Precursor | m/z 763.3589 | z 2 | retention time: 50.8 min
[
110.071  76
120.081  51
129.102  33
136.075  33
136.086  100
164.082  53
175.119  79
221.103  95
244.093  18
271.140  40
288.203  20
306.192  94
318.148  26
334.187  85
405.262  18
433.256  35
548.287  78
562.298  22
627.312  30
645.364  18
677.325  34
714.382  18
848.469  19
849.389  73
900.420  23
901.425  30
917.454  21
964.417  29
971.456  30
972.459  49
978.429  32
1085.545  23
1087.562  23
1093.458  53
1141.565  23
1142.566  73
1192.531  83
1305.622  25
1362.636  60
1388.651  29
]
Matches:
* [+26.0157]-HGIVEDWDLMER, 0.85
* other, 0.15
Theoretical neutral mass: 1524.7031 Da; Precursor error: +0.1 ppm; Protein: Actin-related protein 3 (ACTR3, P61158); Position in protein: 80-91; Species: Homo sapiens; Stretches of unproven order: W7-D8, L9-E11
Fragment annotation:
- 110.07: immonium H
- 136.09: a1
- 164.08: b1
- 175.12: y1
- 221.10: b2
- 306.19: a3
- 334.19: b3
- 405.26: a4
- 433.26: b4
- 548.29: y4
- 562.30: b5
- 677.33: b6
- 849.39: y6
- 964.42: y7
- 978.43: b8
- 1093.46: y8
- 1192.53: y9
- 1305.62: y10
- 1362.64: y11

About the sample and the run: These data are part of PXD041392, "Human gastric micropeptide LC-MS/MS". The sample was sourced from Homo sapiens. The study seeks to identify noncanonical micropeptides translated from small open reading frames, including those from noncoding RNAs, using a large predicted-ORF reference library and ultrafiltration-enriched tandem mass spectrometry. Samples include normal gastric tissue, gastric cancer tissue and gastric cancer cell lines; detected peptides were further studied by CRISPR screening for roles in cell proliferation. Experimental condition: extract: 3-10 kDa ultrafiltration fraction. The peptides come from proteins digested with trypsin. Which instrument and fragmentation? Orbitrap Fusion Lumos and HCD.